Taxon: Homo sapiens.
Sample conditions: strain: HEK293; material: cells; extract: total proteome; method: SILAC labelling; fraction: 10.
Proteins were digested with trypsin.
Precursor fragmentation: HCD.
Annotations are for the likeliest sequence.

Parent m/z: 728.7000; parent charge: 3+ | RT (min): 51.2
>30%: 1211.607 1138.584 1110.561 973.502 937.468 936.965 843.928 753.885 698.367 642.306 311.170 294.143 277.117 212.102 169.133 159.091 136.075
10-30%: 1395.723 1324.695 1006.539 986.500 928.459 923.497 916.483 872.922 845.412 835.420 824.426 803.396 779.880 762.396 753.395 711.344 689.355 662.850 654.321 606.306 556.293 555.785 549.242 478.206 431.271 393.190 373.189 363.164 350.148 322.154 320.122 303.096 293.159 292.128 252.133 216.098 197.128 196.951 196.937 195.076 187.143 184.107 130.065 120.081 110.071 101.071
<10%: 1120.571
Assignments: {"y3+ +QRK": 431.271, "y5+ +EE": 689.355, "y6+ +N": 803.396, "y7+ +L": 916.483, "y8+ +G": 973.502, "y9+ +H": 1110.561, "y9++": 555.785, "y10+ +T": 1211.607, "y10++": 606.306, "y11+ +L": 1324.695, "y11++": 662.850, "y12+ +A": 1395.723, "y12++": 698.367, "y13++ +Q": 762.396, "y14++ +Y": 843.928, "y15++ +W": 936.965, "y16++ +V": 986.500, "b2+ +NP": 212.102, "b3+ +V": 311.170, "y13-H2O++": 753.395, "y13-NH3++": 753.885, "y14-NH3++": 835.420, "y15-NH3++": 928.459, "b2-NH3+": 195.076, "b3-H2O+": 293.159, "b3-NH3+": 294.143, "b5-H2O+": 642.306, "a2+": 184.107, "int. PV-CO": 169.133, "int. PV": 197.128, "int. YQ": 292.128, "int. WY-CO": 322.154, "int. WY": 350.148, "int. YQA": 363.164, "int. WYQ": 478.206, "int. WYQA": 549.242, "immonium Q": 101.071, "immonium H": 110.071, "immonium Y": 136.075, "immonium W": 159.091, "y15++ iso1": 937.468}
Peptide: NPVWYQALTHGLNEEQRK as its M+1 isotope (90%)
Mods: none | Formula: C97H147N29O29 | Theoretical neutral mass: 2182.0919 Da | Matched intensity: 78% | Bond coverage: 13 of 17 | Protein's organism: Homo sapiens | Observed mass: 2183.078 Da (M+1 peak) | Order not shown by the fragments: N1-P2, Q16-K18